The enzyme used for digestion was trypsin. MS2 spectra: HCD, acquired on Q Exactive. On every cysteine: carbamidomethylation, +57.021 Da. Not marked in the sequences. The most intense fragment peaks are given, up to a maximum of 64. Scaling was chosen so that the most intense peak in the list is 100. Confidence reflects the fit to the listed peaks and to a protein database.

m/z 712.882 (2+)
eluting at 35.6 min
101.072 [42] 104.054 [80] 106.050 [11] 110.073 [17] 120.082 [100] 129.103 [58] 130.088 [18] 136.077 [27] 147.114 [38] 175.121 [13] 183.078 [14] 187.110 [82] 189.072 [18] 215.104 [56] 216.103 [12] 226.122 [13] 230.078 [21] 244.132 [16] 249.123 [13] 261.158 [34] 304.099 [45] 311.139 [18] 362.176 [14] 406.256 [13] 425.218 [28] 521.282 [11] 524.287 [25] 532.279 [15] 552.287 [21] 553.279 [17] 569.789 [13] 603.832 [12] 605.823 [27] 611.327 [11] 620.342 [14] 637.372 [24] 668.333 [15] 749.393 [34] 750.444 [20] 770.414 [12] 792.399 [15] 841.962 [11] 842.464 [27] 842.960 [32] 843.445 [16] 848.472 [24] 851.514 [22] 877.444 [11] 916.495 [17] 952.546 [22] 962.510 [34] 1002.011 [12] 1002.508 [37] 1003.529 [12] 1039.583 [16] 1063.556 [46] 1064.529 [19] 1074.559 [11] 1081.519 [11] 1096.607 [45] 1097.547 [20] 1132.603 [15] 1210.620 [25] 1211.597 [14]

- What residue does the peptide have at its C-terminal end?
  Arginine, R.

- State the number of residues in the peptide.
  It contains 13 residues.

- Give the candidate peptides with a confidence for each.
  EAQGSTTLLVSYR
Estimated probability: 0.99

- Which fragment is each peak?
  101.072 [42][imm(Q)] 104.054 [80][?] 106.050 [11][?] 110.073 [17][?] 120.082 [100][?] 129.103 [58][?] 130.088 [18][?] 136.077 [27][imm(Y)] 147.114 [38][?] 175.121 [13][y1] 183.078 [14][b2-H2O] 187.110 [82][?] 189.072 [18][?] 215.104 [56][?] 216.103 [12][?] 226.122 [13][?] 230.078 [21][?] 244.132 [16][?] 249.123 [13][?] 261.158 [34][?] 304.099 [45][?] 311.139 [18][b3-H2O] 362.176 [14][?] 406.256 [13][?] 425.218 [28][y3] 521.282 [11][?] 524.287 [25][y4] 532.279 [15][?] 552.287 [21][?] 553.279 [17][?] 569.789 [13][?] 603.832 [12][y11-H2O²⁺] 605.823 [27][?] 611.327 [11][?] 620.342 [14][y5-NH3] 637.372 [24][y5] 668.333 [15][?] 749.393 [34][?] 750.444 [20][?] 770.414 [12][?] 792.399 [15][?] 841.962 [11][?] 842.464 [27][?] 842.960 [32][?] 843.445 [16][?] 848.472 [24][?] 851.514 [22][y7] 877.444 [11][?] 916.495 [17][?] 952.546 [22][y8] 962.510 [34][?] 1002.011 [12][?] 1002.508 [37][?] 1003.529 [12][?] 1039.583 [16][y9] 1063.556 [46][?] 1064.529 [19][?] 1074.559 [11][?] 1081.519 [11][?] 1096.607 [45][y10] 1097.547 [20][?] 1132.603 [15][?] 1210.620 [25][?] 1211.597 [14][?]

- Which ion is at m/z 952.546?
  m/z 952.546 corresponds to y8, i.e. the last 8 residues (TTLLVSYR), charge 1+.